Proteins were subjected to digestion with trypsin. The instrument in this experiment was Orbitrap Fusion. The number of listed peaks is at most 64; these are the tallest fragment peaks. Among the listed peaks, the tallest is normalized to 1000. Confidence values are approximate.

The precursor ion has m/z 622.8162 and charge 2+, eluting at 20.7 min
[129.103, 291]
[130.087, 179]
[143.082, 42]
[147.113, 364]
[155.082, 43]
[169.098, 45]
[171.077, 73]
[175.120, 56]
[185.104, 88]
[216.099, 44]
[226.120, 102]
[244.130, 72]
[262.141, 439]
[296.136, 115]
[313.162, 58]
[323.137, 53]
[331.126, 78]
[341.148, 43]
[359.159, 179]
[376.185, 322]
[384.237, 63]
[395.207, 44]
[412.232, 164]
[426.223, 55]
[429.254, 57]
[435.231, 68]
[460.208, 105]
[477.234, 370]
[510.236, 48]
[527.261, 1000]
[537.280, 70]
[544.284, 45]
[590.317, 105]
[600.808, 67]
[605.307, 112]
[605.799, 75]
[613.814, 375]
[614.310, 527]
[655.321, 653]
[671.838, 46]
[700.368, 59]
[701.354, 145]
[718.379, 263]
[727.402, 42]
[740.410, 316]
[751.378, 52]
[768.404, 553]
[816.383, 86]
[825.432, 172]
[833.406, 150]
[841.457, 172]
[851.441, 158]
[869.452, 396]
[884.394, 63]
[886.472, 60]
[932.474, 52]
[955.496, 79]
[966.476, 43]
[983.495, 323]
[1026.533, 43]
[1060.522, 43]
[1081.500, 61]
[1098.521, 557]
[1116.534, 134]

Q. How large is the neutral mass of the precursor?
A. 1243.618 Da, i.e. (m/z − 1.00728) × 2.

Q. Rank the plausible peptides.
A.
1. [Formyl]-RQVDQLTNDK | highly likely

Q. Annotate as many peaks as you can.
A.
m/z 527.261: b4
m/z 655.321: b5
m/z 1098.521: b9
m/z 768.404: b6
m/z 614.310: prec-NH3++
m/z 262.141: y2
m/z 869.452: b7
m/z 613.814: prec-H2O++
m/z 477.234: y4
m/z 147.113: y1
m/z 983.495: b8
m/z 376.185: y3
m/z 740.410: a6
m/z 129.103: y1-H2O
m/z 718.379: y6
m/z 130.087: y1-NH3
m/z 359.159: y3-NH3
m/z 841.457: a7
m/z 412.232: b3
m/z 851.441: b7-H2O
m/z 833.406: y7
m/z 701.354: y6-NH3
m/z 296.136: b2-NH3
m/z 590.317: y5
m/z 460.208: y4-NH3
m/z 185.104: b1
m/z 816.383: y7-NH3
m/z 955.496: a8
m/z 331.126: internal TND
m/z 244.130: y2-H2O
m/z 435.231: b7++
m/z 384.237: a3
m/z 1081.500: b9-NH3
m/z 700.368: y6-H2O
m/z 313.162: b2
m/z 426.223: b7-H2O++
m/z 751.378: b6-NH3
m/z 932.474: y8
m/z 510.236: b4-NH3
m/z 216.099: internal TN
m/z 395.207: b3-NH3
m/z 1060.522: y9
m/z 966.476: b8-NH3

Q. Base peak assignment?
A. At m/z 527.261 the ion is b4, which denotes the first 4 residues (RQVD), charge 1+.